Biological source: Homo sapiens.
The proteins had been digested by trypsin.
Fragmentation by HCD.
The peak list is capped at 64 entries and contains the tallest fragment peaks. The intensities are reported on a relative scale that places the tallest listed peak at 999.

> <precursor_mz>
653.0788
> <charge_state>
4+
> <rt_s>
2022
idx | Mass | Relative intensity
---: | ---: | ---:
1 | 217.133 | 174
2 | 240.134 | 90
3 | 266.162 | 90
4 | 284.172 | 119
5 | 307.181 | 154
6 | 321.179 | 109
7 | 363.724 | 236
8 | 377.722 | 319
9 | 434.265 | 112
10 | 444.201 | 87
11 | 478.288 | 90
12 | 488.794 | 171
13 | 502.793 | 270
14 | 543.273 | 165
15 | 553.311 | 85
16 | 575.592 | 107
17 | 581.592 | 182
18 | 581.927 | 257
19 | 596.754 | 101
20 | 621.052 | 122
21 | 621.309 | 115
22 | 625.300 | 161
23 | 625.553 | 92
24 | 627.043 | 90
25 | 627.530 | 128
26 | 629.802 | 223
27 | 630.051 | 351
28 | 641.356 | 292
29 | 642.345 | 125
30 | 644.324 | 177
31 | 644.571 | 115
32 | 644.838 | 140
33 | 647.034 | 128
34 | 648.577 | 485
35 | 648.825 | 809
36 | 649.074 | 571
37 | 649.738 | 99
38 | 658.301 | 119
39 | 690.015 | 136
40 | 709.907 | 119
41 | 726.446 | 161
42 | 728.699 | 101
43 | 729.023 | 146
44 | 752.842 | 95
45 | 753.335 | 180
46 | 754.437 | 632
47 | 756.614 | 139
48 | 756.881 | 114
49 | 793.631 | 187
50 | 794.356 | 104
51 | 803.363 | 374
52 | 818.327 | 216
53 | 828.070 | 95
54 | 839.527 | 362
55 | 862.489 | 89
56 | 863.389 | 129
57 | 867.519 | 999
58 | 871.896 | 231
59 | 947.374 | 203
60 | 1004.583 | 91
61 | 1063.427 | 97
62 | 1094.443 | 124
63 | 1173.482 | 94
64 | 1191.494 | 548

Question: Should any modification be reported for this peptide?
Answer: Yes, it carries carbamidomethylation on C16 and carbamidomethylation on C19.

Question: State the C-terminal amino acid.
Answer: K = lysine.

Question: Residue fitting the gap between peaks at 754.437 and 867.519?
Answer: The residue mass of leucine or isoleucine (L/I) is 113.084, which matches the gap of 113.082.

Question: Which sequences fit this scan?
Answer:
  LARHYLIHTGQKPFEC(+57.02)DVC(+57.02)HK - 0.99

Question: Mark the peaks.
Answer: 867.519 b7+ | 648.825 precursor-NH3++++ | 754.437 b6+ | 649.074 precursor-NH3++++ isotope | 1191.494 y9+ | 648.577 precursor-H2O++++ | 803.363 y13++ | 839.527 a7+ | 377.722 b6++ | 641.356 b5+ | 502.793 b8++ | 581.927 y14+++ isotope | 871.896 y14++ | 818.327 y6+ | 947.374 y7+ | 581.592 y14+++ | 543.273 y4+ | 726.446 a6+ | 863.389 y14-NH3++ | 1094.443 y8+ | 658.301 y5+ | 709.907 b12++ | 284.172 y2+ | 434.265 b7++ | 321.179 b5++ | 794.356 y13-H2O++ | 752.842 y12++ | 1173.482 y9-H2O+ | 1004.583 b8+ | 266.162 y2-H2O+ | 478.288 b4+ | 444.201 y3+ | 553.311 b9++